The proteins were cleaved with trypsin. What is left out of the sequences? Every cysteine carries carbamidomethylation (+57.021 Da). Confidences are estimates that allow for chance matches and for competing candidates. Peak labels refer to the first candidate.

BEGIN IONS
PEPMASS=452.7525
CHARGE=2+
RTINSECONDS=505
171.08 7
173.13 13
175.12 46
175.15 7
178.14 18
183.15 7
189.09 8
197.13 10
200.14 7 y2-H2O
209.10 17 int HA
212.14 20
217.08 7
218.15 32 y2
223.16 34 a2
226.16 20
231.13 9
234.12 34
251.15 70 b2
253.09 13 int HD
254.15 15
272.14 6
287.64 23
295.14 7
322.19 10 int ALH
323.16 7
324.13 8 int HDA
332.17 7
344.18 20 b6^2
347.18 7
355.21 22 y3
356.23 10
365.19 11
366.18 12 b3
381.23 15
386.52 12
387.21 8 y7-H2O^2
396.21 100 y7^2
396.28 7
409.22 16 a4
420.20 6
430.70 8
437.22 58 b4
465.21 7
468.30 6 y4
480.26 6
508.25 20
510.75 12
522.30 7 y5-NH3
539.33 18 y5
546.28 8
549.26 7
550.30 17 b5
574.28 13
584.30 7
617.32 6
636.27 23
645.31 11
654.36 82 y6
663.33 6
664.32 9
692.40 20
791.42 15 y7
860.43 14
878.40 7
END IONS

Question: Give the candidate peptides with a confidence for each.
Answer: LHDALHAK
Assignment confidence: 99%

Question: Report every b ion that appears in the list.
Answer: b2, b3, b4, b5 and b6.

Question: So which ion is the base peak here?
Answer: The identity of the m/z 396.21 peak is y7^2: the last 7 residues (HDALHAK), charge 2+.

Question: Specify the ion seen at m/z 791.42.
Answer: That's y7 at m/z 791.42, in other words the last 7 residues (HDALHAK), charge 1+.

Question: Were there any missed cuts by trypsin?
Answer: Count: 0.